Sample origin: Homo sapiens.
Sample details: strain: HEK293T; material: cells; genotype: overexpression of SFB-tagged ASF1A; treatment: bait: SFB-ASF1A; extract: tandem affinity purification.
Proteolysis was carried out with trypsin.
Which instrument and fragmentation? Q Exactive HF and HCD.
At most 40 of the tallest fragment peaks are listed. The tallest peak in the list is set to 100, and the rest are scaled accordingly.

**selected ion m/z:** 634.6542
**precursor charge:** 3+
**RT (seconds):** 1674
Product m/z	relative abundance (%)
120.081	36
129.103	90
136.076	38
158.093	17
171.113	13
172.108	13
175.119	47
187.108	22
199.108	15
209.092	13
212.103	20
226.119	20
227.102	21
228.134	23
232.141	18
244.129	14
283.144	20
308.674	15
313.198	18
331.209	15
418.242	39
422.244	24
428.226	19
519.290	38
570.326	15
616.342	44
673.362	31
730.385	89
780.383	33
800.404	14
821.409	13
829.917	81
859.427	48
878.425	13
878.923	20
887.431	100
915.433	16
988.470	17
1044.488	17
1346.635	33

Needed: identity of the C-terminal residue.
The residue is arginine (R).

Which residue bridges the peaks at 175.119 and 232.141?
Gap: 57.022 | Match: glycine (G) | Residue mass: 57.021

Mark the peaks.
175.12 is y1 +R, 232.14 is y2 +G, 331.21 is y3 +V, 418.24 is y4 +S, 519.29 is y5 +T, 616.34 is y6 +P, 308.67 is y6^2, 673.36 is y7 +G, 730.39 is y8 +G, 859.43 is y9 +E, 988.47 is y10 +E, 1346.64 is y13 +PNF, 780.38 is y15^2 +GR, 829.92 is y16^2 +V, 887.43 is y17^2 +D, 244.13 is b2 +KD, 158.09 is y1-NH3, 313.20 is y3-H2O, 821.41 is y16-NH3^2, 878.43 is y17-H2O^2, 878.92 is y17-NH3^2, 226.12 is b2-H2O, 227.10 is b2-NH3, 171.11 is int. PT-CO, 187.11 is int. SV, 199.11 is int. PT, 212.10 is int. PN, 428.23 is int. DVGR, 120.08 is immonium F

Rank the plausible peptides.
KDVGRPNFEEGGPTSVGR
Assignment confidence: 0.99

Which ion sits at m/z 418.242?
The peak at m/z 418.242 belongs to y4, i.e. the last 4 residues (SVGR), charge 1+.